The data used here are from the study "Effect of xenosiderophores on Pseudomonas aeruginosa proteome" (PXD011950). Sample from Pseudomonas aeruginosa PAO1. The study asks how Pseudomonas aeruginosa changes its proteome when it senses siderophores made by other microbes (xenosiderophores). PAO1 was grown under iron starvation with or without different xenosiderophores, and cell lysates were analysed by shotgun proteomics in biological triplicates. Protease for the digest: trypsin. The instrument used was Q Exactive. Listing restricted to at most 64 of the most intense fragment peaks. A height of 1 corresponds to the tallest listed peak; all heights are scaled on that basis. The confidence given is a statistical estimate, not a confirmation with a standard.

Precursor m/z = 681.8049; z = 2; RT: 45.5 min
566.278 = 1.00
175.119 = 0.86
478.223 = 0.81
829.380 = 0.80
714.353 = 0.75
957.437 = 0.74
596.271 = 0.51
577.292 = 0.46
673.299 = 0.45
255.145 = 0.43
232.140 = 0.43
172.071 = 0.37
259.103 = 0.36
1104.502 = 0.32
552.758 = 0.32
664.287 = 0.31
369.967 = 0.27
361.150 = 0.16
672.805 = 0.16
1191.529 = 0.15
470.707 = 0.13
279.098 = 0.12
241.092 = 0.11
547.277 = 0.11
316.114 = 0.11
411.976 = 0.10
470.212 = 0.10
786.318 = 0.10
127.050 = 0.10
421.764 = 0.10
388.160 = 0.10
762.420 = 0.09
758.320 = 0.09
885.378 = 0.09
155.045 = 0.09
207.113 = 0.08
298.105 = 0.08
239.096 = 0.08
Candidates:
* GNSFQDHVSSER: 0.99
Formula: C55H83N19O22 | Mass error: -0.6 ppm | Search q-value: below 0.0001 | Protein: Second ferric pyoverdine receptor FpvB (fpvB, Q9HWL3) | Location: 304-315 | Organism: Pseudomonas aeruginosa
Interpreted peaks:
175.119 → y1
478.223 → y4
577.292 → y5
714.353 → y6
829.380 → y7
957.437 → y8
1104.502 → y9
552.758 → y9²⁺
1191.529 → y10
596.271 → y10²⁺
172.071 → b2
259.103 → b3
786.318 → b7
885.378 → b8
470.212 → y8-H2O²⁺
470.707 → y8-NH3²⁺
155.045 → b2-NH3
241.092 → b3-H2O
388.160 → b4-H2O
758.320 → a7
672.805 → parent-H2O²⁺
673.299 → parent-NH3²⁺